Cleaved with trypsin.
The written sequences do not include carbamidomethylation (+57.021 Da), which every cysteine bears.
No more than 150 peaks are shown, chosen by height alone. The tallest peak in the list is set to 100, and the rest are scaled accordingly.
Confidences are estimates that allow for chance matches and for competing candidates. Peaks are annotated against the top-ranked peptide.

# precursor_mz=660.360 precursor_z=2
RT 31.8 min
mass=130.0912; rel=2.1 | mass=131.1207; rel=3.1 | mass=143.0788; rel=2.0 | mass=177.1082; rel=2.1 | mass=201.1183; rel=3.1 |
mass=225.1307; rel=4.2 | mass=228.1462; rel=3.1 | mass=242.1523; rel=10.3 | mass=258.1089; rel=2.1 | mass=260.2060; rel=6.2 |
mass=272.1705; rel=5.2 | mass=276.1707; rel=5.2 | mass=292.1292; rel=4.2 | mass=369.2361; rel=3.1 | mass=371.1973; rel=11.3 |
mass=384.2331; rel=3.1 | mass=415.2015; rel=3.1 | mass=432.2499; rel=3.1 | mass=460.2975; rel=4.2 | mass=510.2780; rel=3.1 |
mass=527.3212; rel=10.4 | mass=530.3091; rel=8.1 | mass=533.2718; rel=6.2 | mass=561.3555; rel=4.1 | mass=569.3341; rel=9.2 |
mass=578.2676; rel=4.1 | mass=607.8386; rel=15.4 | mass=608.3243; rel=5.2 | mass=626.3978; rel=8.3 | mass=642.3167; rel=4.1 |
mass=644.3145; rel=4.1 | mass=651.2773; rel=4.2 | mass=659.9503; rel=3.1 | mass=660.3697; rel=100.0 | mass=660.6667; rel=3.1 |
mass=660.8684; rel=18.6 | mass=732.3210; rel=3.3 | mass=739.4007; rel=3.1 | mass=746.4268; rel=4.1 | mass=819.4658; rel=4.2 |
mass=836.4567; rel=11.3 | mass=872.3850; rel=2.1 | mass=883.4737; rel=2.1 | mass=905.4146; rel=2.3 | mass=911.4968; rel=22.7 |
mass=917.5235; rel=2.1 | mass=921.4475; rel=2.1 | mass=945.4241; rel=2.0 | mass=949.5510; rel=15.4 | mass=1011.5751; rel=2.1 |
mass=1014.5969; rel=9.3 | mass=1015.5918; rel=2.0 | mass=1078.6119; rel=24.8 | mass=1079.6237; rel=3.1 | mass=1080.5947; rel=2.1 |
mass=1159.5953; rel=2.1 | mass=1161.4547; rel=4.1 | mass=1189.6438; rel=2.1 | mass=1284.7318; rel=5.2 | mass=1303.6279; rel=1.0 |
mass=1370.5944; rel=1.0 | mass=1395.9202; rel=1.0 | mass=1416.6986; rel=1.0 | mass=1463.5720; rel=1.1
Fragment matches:
y2: 260.21
y4: 460.30
y5: 561.36
y7: 836.46
y8: 949.55
y9: 1078.61
b2: 242.15
b3: 371.20
y1-NH3: 130.09
y5-H2O++: 272.17
y7-NH3: 819.47
y9-CH4SO: 1014.60
y10-NH3: 1189.64
b2-NH3: 225.13
prec++: 660.37
prec++ iso1: 660.87
y9-CH4SO iso1: 1015.59
y9 iso1: 1079.62
Peptide: IQELQM[Oxidation]TTVLK
Probability correct: 99%
Mods: oxidation on M6; Formula: C57H102N14O19S; Monoisotopic mass: 1318.7166 Da; Share of listed intensity explained: 55%; Backbone bonds with an ion: 6 of 10; Residues whose order the peaks leave open: I1-Q2, Q5-M6, T8-V9, L10-K11